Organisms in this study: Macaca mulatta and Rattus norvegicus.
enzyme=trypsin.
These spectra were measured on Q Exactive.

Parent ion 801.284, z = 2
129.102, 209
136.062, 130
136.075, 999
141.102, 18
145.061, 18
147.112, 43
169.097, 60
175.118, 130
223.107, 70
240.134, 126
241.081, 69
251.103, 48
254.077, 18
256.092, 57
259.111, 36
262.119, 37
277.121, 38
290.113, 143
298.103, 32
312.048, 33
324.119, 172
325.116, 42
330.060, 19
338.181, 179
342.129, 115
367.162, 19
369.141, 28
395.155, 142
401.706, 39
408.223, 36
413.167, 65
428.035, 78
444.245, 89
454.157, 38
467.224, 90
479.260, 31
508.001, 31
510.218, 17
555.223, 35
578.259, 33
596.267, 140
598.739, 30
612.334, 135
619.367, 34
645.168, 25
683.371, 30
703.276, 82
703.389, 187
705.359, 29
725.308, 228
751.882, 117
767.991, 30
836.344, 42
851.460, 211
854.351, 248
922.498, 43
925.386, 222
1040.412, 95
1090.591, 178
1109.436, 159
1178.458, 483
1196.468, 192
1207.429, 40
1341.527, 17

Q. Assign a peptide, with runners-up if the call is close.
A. GSYSS(ph)DAEEEEYR - 99%

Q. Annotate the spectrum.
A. 136.075 = Imm-Y, 145.061 = b2+, 175.118 = y1+, 223.107 = int SY-CO, 251.103 = int SY, 290.113 = b3-H2O+, 338.181 = y2+, 367.162 = a4+, 395.155 = b4+, 467.224 = y3+, 555.223 = y9-H3PO4++, 578.259 = y4-H2O+, 596.267 = y4+, 598.739 = y10-H3PO4++, 725.308 = y5+, 836.344 = y6-H2O+, 854.351 = y6+, 925.386 = y7+, 1040.412 = y8+, 1109.436 = y9-H3PO4+, 1196.468 = y10-H3PO4+

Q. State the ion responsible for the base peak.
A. Ion Imm-Y is the peak at m/z 136.075: the immonium ion of tyrosine.

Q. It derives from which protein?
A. Tight junction protein 2 (TJP2, A0A1D5QPT5, Macaca mulatta), residues 1184 to 1196.

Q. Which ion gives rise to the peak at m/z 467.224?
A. Ion: y3+. m/z: 467.224. Corresponds to the last 3 residues (EYR), charge 1+.

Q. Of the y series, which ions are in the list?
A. y1, y2, y3, y4, y5, y6, y7 and y8.